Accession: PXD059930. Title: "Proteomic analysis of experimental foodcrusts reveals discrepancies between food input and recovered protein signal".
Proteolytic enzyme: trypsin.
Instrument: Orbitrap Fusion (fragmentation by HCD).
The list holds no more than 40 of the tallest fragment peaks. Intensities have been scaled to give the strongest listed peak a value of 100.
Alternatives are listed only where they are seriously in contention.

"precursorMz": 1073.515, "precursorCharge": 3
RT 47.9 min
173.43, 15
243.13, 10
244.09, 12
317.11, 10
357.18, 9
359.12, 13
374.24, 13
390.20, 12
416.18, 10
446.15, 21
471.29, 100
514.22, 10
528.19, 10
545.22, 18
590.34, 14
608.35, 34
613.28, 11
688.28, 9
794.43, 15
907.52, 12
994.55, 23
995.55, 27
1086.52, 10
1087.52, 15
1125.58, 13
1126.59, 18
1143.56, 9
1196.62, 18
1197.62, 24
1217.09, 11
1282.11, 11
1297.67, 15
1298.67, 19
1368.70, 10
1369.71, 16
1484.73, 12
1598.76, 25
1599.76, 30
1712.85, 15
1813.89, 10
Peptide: VSDNELEFLTGNSTIDDATAMSLWHPNLK [very strong, 99%]
PTMs: none
Calculated mass: 3217.5238 Da
Matched intensity: 79%
Backbone bonds with an ion: 14 of 28
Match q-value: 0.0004
Species: Beta vulgaris
Precursor neutral mass: 3217.523 Da
Residues the ladder does not order: V1-N4, L6-L9, T10-I15, N27-K29
Annotated peaks:
173.43, 15 ?
243.13, 10 int. EL
244.09, 12 int. NE
317.11, 10 int. SDN
357.18, 9 int. NEL
359.12, 13 int. DNE
374.24, 13 y3
390.20, 12 int. LEF
416.18, 10 b4
446.15, 21 int. SDNE
471.29, 100 y4
514.22, 10 ?
528.19, 10 b5-NH3
545.22, 18 b5
590.34, 14 ?
608.35, 34 y5
613.28, 11 ?
688.28, 9 ?
794.43, 15 y6
907.52, 12 y7
994.55, 23 y8
995.55, 27 y8 iso1
1086.52, 10 y20²⁺
1087.52, 15 ?
1125.58, 13 y9
1126.59, 18 y9 iso1
1143.56, 9 ?
1196.62, 18 y10
1197.62, 24 y10 iso1
1217.09, 11 ?
1282.11, 11 ?
1297.67, 15 y11
1298.67, 19 y11 iso1
1368.70, 10 y12
1369.71, 16 y12 iso1
1484.73, 12 ?
1598.76, 25 y14
1599.76, 30 y14 iso1
1712.85, 15 ?
1813.89, 10 ?